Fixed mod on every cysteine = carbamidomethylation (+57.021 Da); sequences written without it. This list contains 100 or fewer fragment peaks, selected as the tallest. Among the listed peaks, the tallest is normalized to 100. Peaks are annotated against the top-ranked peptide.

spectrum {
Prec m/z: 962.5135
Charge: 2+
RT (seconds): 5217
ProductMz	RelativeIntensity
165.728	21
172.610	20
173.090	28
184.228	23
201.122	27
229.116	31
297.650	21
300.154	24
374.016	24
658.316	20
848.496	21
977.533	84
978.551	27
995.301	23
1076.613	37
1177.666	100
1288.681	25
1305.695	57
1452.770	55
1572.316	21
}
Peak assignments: 1177.666 = y11; 977.533 = y9; 1305.695 = y12; 1452.770 = y13; 1076.613 = y10; 229.116 = b2; 173.090 = internal-AT; 201.122 = a2; 1288.681 = y12-NH3; 300.154 = b3; 848.496 = y8
Candidates:
1. VEATAFQTVEALATFVAR [0.90]
Mods: none | Calculated monoisotopic mass: 1923.0102 Da | Error: +1.2 ppm | Matched intensity: 71% | Bonds covered: 8 of 17 | Protein match: dihydroneopterin aldolase (ASPBRDRAFT_125285, A0A1L9UK33) | Position in protein: 290-307 | Species: Aspergillus brasiliensis | Precursor neutral mass: 1923.012 Da | Residues the ladder does not order: V1-E2, T4-A5, A11-R18

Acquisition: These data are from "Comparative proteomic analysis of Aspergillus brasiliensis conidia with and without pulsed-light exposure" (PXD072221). The sample analysed here came from Aspergillus brasiliensis CBS 101740. Recorded for this sample: strain: CBS 101740; material: conidia; treatment: untreated control; dose: 0 J/cm2. Proteolytic enzyme: trypsin. The instrument was Q Exactive HF.